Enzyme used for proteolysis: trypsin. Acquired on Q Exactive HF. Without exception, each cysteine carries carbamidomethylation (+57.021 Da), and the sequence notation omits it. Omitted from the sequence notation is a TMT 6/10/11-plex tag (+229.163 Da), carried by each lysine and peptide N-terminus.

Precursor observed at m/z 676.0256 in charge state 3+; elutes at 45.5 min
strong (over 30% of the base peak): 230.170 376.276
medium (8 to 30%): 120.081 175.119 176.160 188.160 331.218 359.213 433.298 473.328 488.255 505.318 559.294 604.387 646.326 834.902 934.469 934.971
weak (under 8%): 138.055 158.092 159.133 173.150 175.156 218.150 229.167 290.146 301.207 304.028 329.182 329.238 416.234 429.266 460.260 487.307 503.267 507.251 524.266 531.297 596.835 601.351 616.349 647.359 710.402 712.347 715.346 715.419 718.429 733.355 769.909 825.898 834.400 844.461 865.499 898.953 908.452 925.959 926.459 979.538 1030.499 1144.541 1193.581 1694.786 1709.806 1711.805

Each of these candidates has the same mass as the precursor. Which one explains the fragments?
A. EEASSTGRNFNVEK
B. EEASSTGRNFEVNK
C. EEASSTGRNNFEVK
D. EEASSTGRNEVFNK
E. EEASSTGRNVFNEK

Best fit: A

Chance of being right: 99%
Assigned peaks: 230.170 = intact tag; 376.276 = y1; 505.318 = y2; 120.081 = Imm-F; 359.213 = b1; 646.326 = b4; 488.255 = b2; 331.218 = a1; 604.387 = y3; 559.294 = b3; 733.355 = b5; 718.429 = y4; 715.346 = b5-H2O; 1030.499 = b8-NH3; 460.260 = a2; 769.909 = y12²⁺; 487.307 = y2-H2O; 1144.541 = b9-NH3; 524.266 = b8²⁺; 865.499 = y5; 596.835 = y8²⁺; 647.359 = y9²⁺; 979.538 = y6; 531.297 = a3; 825.898 = b13²⁺; 834.400 = b6